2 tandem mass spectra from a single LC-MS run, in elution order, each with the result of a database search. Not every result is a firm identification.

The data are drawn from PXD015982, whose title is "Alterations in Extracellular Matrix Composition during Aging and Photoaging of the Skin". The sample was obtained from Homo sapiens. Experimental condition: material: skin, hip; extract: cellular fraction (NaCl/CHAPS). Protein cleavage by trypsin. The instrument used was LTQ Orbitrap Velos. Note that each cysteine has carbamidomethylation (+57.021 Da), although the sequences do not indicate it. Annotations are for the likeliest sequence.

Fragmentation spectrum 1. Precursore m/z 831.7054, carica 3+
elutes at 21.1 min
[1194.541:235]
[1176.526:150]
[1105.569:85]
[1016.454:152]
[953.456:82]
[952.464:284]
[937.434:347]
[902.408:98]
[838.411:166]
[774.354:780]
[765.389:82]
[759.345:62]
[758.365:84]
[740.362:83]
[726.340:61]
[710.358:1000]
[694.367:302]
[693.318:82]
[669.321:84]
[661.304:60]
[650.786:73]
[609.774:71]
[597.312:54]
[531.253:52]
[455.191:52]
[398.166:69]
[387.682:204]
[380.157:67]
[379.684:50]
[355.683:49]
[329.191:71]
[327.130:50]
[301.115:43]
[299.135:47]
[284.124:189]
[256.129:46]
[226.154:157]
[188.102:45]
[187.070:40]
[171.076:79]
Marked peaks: 329.19 -> y3, 661.30 -> y6, 774.35 -> y7, 387.68 -> y7(2+), 902.41 -> y9, 1016.45 -> y10, 301.12 -> b4, 398.17 -> b5, 937.43 -> b11, 1194.54 -> b14, 597.31 -> y6-CH4SO, 710.36 -> y7-CH4SO, 355.68 -> y7-CH4SO(2+), 838.41 -> y9-CH4SO, 380.16 -> b5-H2O, 1176.53 -> b14-H2O, 284.12 -> int(PGE), 299.14 -> int(P(+15.99)GQ)
Assignment: GDAGPAGPKGEP(+15.99)GSPGENGAP(+15.99)GQM(+15.99)GPR
Reliability: very weak

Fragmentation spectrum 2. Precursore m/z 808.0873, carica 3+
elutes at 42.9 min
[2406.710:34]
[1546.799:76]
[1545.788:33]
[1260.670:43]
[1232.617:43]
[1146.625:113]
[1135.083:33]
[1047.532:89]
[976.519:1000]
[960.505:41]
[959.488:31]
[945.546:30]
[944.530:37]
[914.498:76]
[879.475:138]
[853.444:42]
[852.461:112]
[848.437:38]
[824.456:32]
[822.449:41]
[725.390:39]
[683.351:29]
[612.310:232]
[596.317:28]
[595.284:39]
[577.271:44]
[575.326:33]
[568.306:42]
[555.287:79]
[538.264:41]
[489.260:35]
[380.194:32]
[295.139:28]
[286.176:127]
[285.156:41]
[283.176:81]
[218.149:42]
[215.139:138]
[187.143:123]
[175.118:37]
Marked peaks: 175.12 -> y1, 555.29 -> y5, 612.31 -> y6, 725.39 -> y7, 822.45 -> y8, 879.48 -> y9, 976.52 -> y10, 1146.63 -> y12, 1260.67 -> y13, 1545.79 -> y16, 914.50 -> y19(2+), 595.28 -> b8, 1047.53 -> b24(2+), 538.26 -> y5-NH3, 959.49 -> y10-NH3, 577.27 -> b8-H2O, 283.18 -> int(PGK), 285.16 -> int(GLN), 568.31 -> int(PGKDGL)
Assignment: GPPGSAGAPGKDGLNGLPGPIGP(+15.99)P(+15.99)GPR
Reliability: very weak
Competing matches: GPPGSAGAPGKDGLNGLPGPIGPP(+15.99)GP(+15.99)R (very weak)
These differ only in where the modification sits.